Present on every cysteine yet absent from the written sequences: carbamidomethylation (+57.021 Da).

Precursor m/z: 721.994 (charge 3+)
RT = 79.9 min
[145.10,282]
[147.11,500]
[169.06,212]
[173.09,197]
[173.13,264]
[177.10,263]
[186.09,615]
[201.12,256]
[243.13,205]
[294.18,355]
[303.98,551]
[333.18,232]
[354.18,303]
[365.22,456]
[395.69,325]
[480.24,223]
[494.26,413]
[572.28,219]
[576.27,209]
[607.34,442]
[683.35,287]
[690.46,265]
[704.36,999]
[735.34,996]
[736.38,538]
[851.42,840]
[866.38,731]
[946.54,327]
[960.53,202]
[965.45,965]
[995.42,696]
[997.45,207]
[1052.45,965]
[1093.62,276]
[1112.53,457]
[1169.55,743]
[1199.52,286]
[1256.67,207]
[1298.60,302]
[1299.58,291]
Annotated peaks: 145.10: a_2+ | 147.11: y_1+ | 173.09: b_2+ | 243.13: int EL | 294.18: y_2+ | 365.22: y_3+ | 494.26: y_4+ | 572.28: b_5+ | 576.27: y_10-H2O++ | 607.34: y_5+ | 735.34: b_6+ | 736.38: y_6+ | 851.42: y_7+ | 866.38: b_7+ | 965.45: y_8+ | 995.42: b_8+ | 1052.45: b_9+ | 1112.53: y_9+ | 1169.55: y_10+ | 1199.52: b_10+ | 1298.60: y_11+
Candidate: TADRQYMEGFNDELEAFK - confident
Mods: none
Chemical formula: C94H138N24O33S
Monoisotopic mass: 2162.9579 Da
Backbone bonds with an ion: 14 of 17
From protein: Hsp90 co-chaperone Cdc37 (CDC37, Q5EAC6)
Position in protein: 245-262
Organism: Bos taurus

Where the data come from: The sample originates from Bos taurus. Tissue homogenised with beads, protein extracted and digested with the PreOmics iST kit; peptides in 3% acetonitrile/0.1% formic acid analysed by label-free nanoLC-MS/MS on an M-Class UPLC coupled to a Q Exactive HF-X; MaxQuant/Andromeda search. Recorded for this sample: material: hypothalamic arcuate nucleus. The peptides result from digestion with trypsin. The fragmentation method was HCD.